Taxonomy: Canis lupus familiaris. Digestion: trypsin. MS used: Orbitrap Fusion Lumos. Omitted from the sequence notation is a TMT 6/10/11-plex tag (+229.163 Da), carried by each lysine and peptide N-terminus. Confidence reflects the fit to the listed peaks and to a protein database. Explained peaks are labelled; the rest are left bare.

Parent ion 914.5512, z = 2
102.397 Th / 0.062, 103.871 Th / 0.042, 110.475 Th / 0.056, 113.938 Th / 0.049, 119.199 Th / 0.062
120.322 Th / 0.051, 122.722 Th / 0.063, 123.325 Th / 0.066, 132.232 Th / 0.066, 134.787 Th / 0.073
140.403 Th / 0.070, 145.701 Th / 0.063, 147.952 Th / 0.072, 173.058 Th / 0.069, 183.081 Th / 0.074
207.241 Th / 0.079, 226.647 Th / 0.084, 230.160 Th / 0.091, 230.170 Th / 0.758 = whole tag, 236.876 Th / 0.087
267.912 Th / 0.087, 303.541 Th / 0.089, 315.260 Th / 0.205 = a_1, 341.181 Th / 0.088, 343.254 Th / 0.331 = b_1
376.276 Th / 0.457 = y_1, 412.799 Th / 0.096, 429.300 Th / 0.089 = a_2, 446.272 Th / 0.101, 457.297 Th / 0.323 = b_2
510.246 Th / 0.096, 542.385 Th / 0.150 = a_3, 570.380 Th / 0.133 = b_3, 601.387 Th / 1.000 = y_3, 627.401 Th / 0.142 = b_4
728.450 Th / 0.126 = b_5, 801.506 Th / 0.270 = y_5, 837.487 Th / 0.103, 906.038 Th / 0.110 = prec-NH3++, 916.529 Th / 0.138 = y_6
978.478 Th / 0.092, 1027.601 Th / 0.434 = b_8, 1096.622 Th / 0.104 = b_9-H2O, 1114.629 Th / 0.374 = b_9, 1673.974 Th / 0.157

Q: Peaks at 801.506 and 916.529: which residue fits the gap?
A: Subtraction gives 115.023, which matches the residue mass of aspartate (D) (115.027).

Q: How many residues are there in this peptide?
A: The peptide is 13 residues long.

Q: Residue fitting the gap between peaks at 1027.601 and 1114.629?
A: The peaks are 87.028 apart, matching serine (S) with residue mass 87.032.

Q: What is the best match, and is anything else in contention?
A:
- LNLGTALDSLPQK (confidence 99%)

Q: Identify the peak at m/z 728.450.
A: m/z 728.450 is identified as b_5, representing the first 5 residues (LNLGT), charge 1+.

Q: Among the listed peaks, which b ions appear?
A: b1, b2, b3, b4, b5, b8 and b9.